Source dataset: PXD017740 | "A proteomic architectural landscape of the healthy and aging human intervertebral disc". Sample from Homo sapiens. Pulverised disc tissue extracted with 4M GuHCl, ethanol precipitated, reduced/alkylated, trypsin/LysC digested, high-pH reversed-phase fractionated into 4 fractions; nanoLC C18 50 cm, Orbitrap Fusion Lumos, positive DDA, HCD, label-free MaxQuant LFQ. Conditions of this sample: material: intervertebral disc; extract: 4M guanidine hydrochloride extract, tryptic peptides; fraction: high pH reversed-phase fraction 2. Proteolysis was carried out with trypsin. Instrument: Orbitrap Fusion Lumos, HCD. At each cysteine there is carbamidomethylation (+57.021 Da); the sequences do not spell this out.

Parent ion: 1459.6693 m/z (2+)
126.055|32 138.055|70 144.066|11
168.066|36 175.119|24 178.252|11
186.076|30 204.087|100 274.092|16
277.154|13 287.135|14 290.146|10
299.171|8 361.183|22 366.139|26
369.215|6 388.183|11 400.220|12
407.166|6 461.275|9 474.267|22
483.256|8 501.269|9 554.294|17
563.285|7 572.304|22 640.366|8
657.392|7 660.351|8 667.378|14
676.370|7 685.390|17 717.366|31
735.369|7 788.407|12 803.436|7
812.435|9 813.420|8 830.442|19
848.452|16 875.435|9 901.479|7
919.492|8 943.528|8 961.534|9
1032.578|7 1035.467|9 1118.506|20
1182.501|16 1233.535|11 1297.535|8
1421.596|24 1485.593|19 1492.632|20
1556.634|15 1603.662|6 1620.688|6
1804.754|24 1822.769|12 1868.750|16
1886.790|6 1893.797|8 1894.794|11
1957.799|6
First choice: LATTGQLYLAW(ox)QAGMDM(ox)CSAGWLADR
Reliability: 95%
Other possibilities: LATTGQLYLAWQAGM(ox)DM(ox)CSAGWLADR [5%]
Mods: oxidation on W11 and oxidation on M17 | Formula: C126H192N34O40S3 | Calculated mass: 2917.3197 Da | Mass error: +1.5 ppm | Explained intensity: 53% | Backbone bonds with an ion: 18 of 25 | Order taken from the database: L1-Q6, W11-Q12, G14-M15
Peak identities for the first candidate: 175.119 (y(1)), 290.146 (y(2)), 361.183 (y(3)), 474.267 (y(4)), 660.351 (y(5)), 717.366 (y(6)), 788.407 (y(7)), 875.435 (y(8)), 1035.467 (y(9)), 1182.501 (y(10)), 1297.535 (y(11)), 1485.593 (y(13)), 1556.634 (y(14)), 1957.799 (y(17)), 572.304 (b(6)), 685.390 (b(7)), 848.452 (b(8)), 961.534 (b(9)), 1032.578 (b(10)), 1118.506 (y(10)-CH4SO), 1233.535 (y(11)-CH4SO), 1421.596 (y(13)-CH4SO), 1492.632 (y(14)-CH4SO), 1620.688 (y(15)-CH4SO), 1822.769 (y(16)-CH4SO), 1868.750 (y(16)-H2O), 1893.797 (y(17)-CH4SO), 369.215 (b(4)-H2O), 554.294 (b(6)-H2O), 667.378 (b(7)-H2O), 830.442 (b(8)-H2O), 943.528 (b(9)-H2O), 657.392 (a(7)), 287.135 (int TGQ), 299.171 (int GQL), 388.183 (int TTGQ), 400.220 (int TGQL), 461.275 (int LYLA), 1894.794 (y(17)-CH4SO isotope)